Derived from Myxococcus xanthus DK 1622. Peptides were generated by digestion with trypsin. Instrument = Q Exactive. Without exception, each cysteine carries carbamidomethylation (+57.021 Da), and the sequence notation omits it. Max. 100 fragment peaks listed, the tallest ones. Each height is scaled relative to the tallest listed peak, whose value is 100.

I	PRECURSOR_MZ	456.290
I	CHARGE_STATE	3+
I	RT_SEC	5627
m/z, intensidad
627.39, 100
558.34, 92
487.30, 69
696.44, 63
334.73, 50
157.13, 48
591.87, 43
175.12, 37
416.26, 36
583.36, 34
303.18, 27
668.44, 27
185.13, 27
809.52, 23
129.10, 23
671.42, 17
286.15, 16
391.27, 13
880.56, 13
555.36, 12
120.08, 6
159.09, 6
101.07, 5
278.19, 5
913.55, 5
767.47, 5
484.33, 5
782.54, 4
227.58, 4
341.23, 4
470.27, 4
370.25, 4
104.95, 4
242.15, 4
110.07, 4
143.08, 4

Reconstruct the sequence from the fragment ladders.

The precursor appears at m/z 456.290 with charge 3+; its neutral mass is 1365.848 Da.

Beginning at water plus a proton (19.018), read the y ions from the C-terminus:
y1 175.12: +156.10 = R
y2 303.18: +128.06 = Q
y3 416.26: +113.08 = L/I
y4 487.30: +71.04 = A
y5 558.34: +71.04 = A
y6 671.42: +113.08 = L/I
y8 913.55: +242.13 = a gap that fits E + L/I, or K + N (order open)
From the final y ion to the whole peptide (MH+): 453.31 = unidentified residues

b ions: N-terminus first, starting mass one proton (1.007):
b2 185.13: +184.12 = a gap that fits A + L/I (order open)
b 583.36: +398.23 = unidentified residues
b 696.44: +113.08 = L/I
b 809.52: +113.08 = L/I
b 880.56: +71.04 = A

The complement of y 913.55 lies 269.18 from b 185.13: a gap that fits L/I + R (order open)
The complement of y 913.55 lies 129.05 from b 583.36: E

The steps fix <184.12><269.18>ELLAALQR, where a mass stands for residues that they leave open. I and L are not distinguished.

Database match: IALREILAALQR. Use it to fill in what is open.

184.12: IA, 184.121 by calculation
269.18: LR, 269.185 by calculation
Peptide mass: 1365.846 Da (calculated).

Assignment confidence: secure
Peak assignments:
Q immonium 101.07
internal AA 143.08
a2 157.13
y1 175.12
b2 185.13
internal LQ 242.15
y2-NH3 286.15
y2 303.18
internal ALR 341.23
y3 416.26
y4-NH3 470.27
y4 487.30
y5 558.34
b5 583.36
y10++ 591.87
y11++ 627.39
a6 668.44
y6 671.42
b6 696.44
y7-NH3 767.47
b7 809.52
b8 880.56
y8 913.55